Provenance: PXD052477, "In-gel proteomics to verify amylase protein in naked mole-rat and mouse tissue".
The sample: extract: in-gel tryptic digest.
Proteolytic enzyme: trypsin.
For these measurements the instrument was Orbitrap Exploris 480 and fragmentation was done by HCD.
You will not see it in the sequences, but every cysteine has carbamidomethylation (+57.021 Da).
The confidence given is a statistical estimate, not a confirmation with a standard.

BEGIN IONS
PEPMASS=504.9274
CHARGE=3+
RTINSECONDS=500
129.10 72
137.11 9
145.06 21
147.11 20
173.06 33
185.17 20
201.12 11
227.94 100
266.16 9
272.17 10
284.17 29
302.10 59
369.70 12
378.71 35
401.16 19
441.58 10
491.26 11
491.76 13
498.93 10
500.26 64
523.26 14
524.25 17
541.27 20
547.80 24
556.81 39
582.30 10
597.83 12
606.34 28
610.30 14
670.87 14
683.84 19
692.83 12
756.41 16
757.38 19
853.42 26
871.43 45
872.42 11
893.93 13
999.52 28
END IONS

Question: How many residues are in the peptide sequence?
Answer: The peptide has 13 residues.

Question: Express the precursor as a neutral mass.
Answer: Using (m/z − 1.00728) × 3, the mass is 1511.760 Da.

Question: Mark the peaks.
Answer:
mz,ion
147.11,y1 +K
284.17,y2 +H
541.27,y4 +QE
756.41,y6 +SK
378.71,y6^2
871.43,y7 +D
999.52,y8 +K
500.26,y8^2
556.81,y9^2 +I
606.34,y10^2 +V
670.87,y11^2 +E
173.06,b2 +DG
302.10,b3 +E
401.16,b4 +V
757.38,b7 +IKD
683.84,b12^2
129.10,y1-H2O
266.16,y2-H2O
523.26,y4-H2O
524.25,y4-NH3
369.70,y6-H2O^2
853.42,y7-H2O
491.26,y8-H2O^2
491.76,y8-NH3^2
547.80,y9-H2O^2
597.83,y10-NH3^2
145.06,a2
498.93,prec-H2O^3

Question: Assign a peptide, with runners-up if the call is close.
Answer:
#1 DGEVIKDSKQEHK (prob. 0.99)

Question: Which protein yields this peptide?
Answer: Glial fibrillary acidic protein (Gfap, P03995, Mus musculus), residues 414 to 426.

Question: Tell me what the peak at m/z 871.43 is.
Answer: That's y7 at m/z 871.43, in other words the last 7 residues (DSKQEHK), charge 1+.

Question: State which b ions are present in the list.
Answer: b2, b3, b4, b7 and b12.

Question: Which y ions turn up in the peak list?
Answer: y1, y2, y4, y6, y7, y8, y9, y10 and y11.